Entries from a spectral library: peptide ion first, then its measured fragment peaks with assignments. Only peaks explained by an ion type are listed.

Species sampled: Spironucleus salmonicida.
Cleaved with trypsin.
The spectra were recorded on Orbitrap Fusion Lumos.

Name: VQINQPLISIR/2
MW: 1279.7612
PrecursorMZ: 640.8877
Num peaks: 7
211.11 114 b2-NH3
228.13 596 b2
375.23 121 y3
455.26 116 b4
698.45 999 y6
940.55 756 y8
1053.63 866 y9
P(correct): 99%

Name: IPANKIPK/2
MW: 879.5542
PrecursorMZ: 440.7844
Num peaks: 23
129.10 117 y1-H2O
141.10 43 int(PA-CO)
147.11 47 y1
169.10 47 int(PA)
183.15 21 a2
211.14 12 b2
226.15 95 y2-H2O
243.14 35 int(NK)
244.16 253 y2
283.14 41 int(PAN)
314.18 22 int(ANK)
356.23 45 int(NKI)
357.25 16 y3
384.24 999 y7^2
411.23 181 int(PANK)
427.27 133 int(ANKI)
506.31 139 b5-H2O
524.32 366 b5
599.39 86 y5
619.39 41 b6-H2O
637.40 38 b6
670.42 225 y6
767.48 190 y7
P(correct): 99%